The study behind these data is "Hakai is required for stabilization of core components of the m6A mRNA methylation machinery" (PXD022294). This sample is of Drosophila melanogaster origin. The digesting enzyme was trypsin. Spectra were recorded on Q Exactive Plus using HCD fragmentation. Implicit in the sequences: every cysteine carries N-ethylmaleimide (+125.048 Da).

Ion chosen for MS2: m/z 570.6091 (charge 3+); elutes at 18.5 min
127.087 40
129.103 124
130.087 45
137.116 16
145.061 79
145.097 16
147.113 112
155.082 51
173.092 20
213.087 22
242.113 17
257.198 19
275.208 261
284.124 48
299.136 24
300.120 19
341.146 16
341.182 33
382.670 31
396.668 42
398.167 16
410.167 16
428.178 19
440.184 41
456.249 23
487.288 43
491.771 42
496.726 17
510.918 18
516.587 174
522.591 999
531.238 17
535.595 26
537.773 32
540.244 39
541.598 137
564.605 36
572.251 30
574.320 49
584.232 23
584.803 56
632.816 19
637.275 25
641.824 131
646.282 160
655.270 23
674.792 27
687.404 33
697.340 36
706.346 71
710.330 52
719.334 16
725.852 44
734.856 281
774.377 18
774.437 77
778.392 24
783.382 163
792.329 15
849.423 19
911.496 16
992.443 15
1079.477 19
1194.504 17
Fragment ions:
mz,ion
147.113,y1 +K
275.208,y2 +K
487.288,y4 +PD
574.320,y5 +S
687.404,y6 +L
774.437,y7 +S
911.496,y8 +H
456.249,y8(2+)
491.771,y9(2+) +A
584.803,y11(2+) +GE
641.824,y12(2+) +N
706.346,y13(2+) +E
734.856,y14(2+) +G
783.382,y15(2+) +P
522.591,y15(3+)
541.598,y16(3+) +G
145.061,b2 +SG
242.113,b3 +P
299.136,b4 +G
428.178,b5 +E
129.103,y1-H2O
130.087,y1-NH3
257.198,y2-H2O
632.816,y12-H2O(2+)
697.340,y13-H2O(2+)
725.852,y14-H2O(2+)
774.377,y15-H2O(2+)
410.167,b5-H2O
564.605,precursor-H2O(3+)
127.087,internal GP-CO
155.082,internal GP
213.087,internal PD
284.124,internal PGE
300.120,internal SPD
341.146,internal GPGE
341.182,internal PDK
398.167,internal PGEN
584.232,internal PGENGE
Putative peptide: SGPGENGEAHSLSPDKK
Match probability: 0.99
PTMs: none
Formula: C70H112N22O28
Precursor error: +2.2 ppm
Share of listed intensity explained: 78%
Bond coverage: 14 of 16
Organism: Drosophila melanogaster
Order not shown by the fragments: G7-E8, P14-D15